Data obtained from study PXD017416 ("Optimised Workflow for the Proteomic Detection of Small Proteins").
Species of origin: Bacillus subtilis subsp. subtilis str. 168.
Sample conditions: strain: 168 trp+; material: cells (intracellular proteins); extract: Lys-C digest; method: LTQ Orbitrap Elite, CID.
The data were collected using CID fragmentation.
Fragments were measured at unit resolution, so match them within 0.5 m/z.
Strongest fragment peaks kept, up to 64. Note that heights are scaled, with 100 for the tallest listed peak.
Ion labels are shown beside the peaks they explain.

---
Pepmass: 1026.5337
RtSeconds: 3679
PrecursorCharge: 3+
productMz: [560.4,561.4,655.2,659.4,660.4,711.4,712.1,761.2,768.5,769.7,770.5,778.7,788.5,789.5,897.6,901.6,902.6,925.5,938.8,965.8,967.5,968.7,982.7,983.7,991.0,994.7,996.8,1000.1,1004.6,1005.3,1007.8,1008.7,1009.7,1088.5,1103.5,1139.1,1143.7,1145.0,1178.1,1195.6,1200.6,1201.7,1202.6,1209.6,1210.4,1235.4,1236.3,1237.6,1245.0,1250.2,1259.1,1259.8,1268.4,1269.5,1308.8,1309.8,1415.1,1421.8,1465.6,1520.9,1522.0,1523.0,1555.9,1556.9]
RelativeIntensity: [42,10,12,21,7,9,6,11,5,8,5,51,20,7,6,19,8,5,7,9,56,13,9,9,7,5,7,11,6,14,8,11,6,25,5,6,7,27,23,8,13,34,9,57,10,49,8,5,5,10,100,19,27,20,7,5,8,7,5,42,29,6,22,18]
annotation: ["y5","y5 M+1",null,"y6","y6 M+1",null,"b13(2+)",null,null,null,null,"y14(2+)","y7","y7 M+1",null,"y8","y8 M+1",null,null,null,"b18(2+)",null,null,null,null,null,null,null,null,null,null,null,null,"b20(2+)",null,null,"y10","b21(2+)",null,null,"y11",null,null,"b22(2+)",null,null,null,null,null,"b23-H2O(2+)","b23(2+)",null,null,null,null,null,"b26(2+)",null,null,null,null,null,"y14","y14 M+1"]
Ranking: {"LVLN(deam)VGYSHPVEIVPEEGIEIEVPSQTK as its M+1 isotope": "fairly confident"}
Modifications: deamidation on N4 | Molecular formula: C139H222N32O46 | Matched intensity: 51% | Cleavages seen: 9 of 27 | Organism: Bacillus subtilis